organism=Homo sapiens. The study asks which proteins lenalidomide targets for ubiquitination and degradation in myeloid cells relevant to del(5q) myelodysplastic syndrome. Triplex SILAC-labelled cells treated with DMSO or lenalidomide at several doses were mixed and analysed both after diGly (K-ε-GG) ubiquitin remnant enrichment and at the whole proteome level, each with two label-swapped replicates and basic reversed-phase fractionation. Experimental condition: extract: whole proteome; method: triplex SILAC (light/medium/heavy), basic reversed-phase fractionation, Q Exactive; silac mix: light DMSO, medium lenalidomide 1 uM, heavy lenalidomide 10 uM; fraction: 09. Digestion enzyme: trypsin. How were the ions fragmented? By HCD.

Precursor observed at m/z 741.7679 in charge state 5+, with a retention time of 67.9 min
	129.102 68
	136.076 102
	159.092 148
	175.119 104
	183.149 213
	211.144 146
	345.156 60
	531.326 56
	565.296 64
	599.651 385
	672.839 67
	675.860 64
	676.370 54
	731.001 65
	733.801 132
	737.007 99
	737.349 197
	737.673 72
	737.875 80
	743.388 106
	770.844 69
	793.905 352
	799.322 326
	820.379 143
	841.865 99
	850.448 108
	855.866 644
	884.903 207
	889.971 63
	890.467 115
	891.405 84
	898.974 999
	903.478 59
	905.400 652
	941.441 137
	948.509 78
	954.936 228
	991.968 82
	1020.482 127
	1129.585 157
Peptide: KC(+57.02)TSGGYYRYDDMLVVPIIENTPEEKDLKDR, 0.90
Calculated mass: 3703.7862 Da
Error: +4.6 ppm
Taxon: Homo sapiens
Residues the ladder does not order: K1-D12, I19-E20, N21-T22, P23-K26, L28-D30
Fragment matches:
136.08: immonium Y
175.12: y1
183.15: PI-28 internal
211.14: PI internal
531.33: y4
565.30: y9^2+
599.65: y15^3+
672.84: y11^2+
733.80: b12^2+
793.91: y13^2+
799.32: b13^2+
850.45: y14^2+
855.87: b14^2+
889.97: y15-18^2+
890.47: y15-17^2+
898.97: y15^2+
905.40: b15^2+
948.51: y16^2+
954.94: b16^2+
1020.48: b26^3+
1129.59: y9